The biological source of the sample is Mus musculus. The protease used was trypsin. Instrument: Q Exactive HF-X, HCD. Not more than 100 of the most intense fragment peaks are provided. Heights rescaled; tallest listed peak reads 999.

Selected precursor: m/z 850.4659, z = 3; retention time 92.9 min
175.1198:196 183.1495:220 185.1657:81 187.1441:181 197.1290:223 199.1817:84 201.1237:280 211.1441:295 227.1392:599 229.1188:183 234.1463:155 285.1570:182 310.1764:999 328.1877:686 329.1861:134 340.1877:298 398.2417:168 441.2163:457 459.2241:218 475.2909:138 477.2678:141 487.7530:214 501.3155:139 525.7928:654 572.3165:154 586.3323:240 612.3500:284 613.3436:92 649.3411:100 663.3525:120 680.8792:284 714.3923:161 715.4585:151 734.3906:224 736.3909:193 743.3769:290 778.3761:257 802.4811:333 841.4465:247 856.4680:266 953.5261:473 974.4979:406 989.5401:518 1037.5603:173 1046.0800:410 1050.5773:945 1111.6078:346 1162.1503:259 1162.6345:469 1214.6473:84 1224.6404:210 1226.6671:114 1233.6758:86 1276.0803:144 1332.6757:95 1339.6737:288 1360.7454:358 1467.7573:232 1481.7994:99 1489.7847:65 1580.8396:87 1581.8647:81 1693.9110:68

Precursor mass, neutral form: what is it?
The value is 2548.376 Da, the product of (m/z − 1.00728) and 3.

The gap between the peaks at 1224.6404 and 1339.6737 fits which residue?
They sit 115.0333 apart, and that matches aspartate (D) (residue mass 115.0269).

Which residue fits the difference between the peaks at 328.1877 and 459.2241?
Gap 131.0364: methionine (M), residue mass 131.0405.

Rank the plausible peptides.
(ac)-ALTMLNGLLIKDSSPPMLHQISK
Certainty: 99%

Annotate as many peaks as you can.
b3-H2O (310.1764) | y9 (1050.5773) | b3 (328.1877) | y9++ (525.7928) | b2 (227.1392) | y18++ (989.5401) | y8 (953.5261) | b4-H2O (441.2163) | y19++ (1046.0800) | y20++ (1111.6078) | b7 (743.3769) | y12 (1339.6737) | y5 (612.3500) | int IS (201.1237) | b8 (856.4680) | y21++ (1162.1503) | y13 (1467.7573) | y13++ (734.3906) | b4 (459.2241) | y11 (1224.6404) | int LNG (285.1570) | y19-NH3++ (1037.5603) | int LNGL (398.2417) | y2 (234.1463) | b5 (572.3165) | y8++ (477.2678) | y4 (475.2909) | b14-H2O (1481.7994) | y14 (1580.8396) | b16 (1693.9110)

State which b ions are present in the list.
b2, b3, b4, b5, b7, b8 and b16.